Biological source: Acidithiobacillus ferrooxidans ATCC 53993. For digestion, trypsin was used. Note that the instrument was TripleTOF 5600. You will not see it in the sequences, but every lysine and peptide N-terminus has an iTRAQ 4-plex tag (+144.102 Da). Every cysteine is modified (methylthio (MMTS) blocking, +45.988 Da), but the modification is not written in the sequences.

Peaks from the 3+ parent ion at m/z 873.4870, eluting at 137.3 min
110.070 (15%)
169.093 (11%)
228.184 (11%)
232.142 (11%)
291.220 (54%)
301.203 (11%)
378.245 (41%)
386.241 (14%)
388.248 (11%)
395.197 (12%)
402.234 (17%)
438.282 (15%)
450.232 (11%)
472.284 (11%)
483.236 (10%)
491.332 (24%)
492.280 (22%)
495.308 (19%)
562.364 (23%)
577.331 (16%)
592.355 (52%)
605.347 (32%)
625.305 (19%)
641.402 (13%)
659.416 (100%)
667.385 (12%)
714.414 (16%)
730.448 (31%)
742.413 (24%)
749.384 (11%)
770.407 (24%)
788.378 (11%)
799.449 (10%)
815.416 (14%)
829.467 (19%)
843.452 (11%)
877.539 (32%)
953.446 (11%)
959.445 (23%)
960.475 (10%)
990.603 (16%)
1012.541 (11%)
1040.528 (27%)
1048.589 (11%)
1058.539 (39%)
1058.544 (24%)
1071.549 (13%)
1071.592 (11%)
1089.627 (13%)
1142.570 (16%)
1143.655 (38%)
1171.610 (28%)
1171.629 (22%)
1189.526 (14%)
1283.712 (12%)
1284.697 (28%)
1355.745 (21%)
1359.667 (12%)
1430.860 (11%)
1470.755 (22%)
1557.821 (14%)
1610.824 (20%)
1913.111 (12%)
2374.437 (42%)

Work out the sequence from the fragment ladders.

The precursor at m/z 873.4870, charge 3+, has a neutral mass of 2617.439 Da.

y ladder, starting at 19.018 for water plus a proton, read from the C-terminus:
y1 291.220: +272.202 = K(+144.10)
y2 378.245: +87.025 = S
y3 491.332: +113.087 = L/I
y4 562.364: +71.032 = A
y5 659.416: +97.052 = P
y6 730.448: +71.032 = A
y8 990.603: +260.155 = perhaps F + L/I (order unknown)
Interval from the last y ion to the full peptide (MH+): 1627.84 = residues left unassigned

From a start of one proton (1.007), the b ions read from the N-terminal end:
b1 232.142: +231.135 = S with the terminal +144.10
b2 395.197: +163.055 = Y
b4 605.347: +210.150 = perhaps L/I + P (order unknown)
b5 742.413: +137.066 = H
b6 843.452: +101.039 = T
b? 1058.539: +215.087 = perhaps N + T, or Q + S (order unknown)
b? 1171.629: +113.090 = L/I
b? 1284.697: +113.068 = L/I
b? 1355.745: +71.048 = A
b? 1470.755: +115.010 = D

Given the precursor mass, the b ion at 1470.755 and the y ion at 990.603 break bonds that are 158.10 apart: residues left unassigned

These steps get as far as SY<210.150>HT<215.087>LLAD<158.10><260.155>APALSK, leaving the gaps open. I and L are not distinguished.

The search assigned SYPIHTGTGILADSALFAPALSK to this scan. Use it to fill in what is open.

Gap 210.150 -> PI (210.137)
Gap 215.087 -> GTG (215.091)
Gap 158.10 -> SA (158.069)
Gap 260.155 -> LF (260.152)
Peptide mass: 2617.436 Da (calculated).

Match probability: 99%
Marked peaks: y1 +K (291.220) | y2 +S (378.245) | y3 +L (491.332) | y4 +A (562.364) | y5 +P (659.416) | y6 +A (730.448) | y7 +F (877.539) | y8 +L (990.603) | b1 +S (232.142) | b2 +Y (395.197) | b4 +PI (605.347) | b5 +H (742.413) | b6 +T (843.452) | b9 +GTG (1058.539) | b10 +I (1171.629) | b11 +L (1284.697) | b12 +A (1355.745) | b13 +D (1470.755) | b14 +S (1557.821) | y5-H2O (641.402) | b9-H2O (1040.528) | b14-H2O 2+ (770.407) | b15-H2O (1610.824) | imm. H (110.070)